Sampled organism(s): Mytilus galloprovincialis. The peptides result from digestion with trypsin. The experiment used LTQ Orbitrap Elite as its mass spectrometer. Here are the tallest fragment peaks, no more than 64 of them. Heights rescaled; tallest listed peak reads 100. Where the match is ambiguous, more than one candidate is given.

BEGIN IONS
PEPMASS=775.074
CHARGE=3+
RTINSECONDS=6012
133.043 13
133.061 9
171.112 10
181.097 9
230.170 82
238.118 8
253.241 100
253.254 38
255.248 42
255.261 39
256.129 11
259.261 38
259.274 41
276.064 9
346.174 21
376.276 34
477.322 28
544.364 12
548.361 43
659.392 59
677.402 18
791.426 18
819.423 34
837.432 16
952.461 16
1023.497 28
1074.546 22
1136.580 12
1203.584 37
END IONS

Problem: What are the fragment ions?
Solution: 376.276 = y1, 477.322 = y2, 548.361 = y3, 677.402 = y4, 837.432 = y5, 952.461 = y6, 1023.497 = y7, 1136.580 = y8, 544.364 = b3, 659.392 = b4, 819.423 = b5, 1074.546 = b8, 791.426 = a5, 238.118 = int(PTG-H2O), 256.129 = int(PTG), 133.043 = imm C(cam), 230.170 = intact tag

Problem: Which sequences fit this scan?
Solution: SK(tmt)VDC(cam)PTGILADC(cam)EATK(tmt) - near certain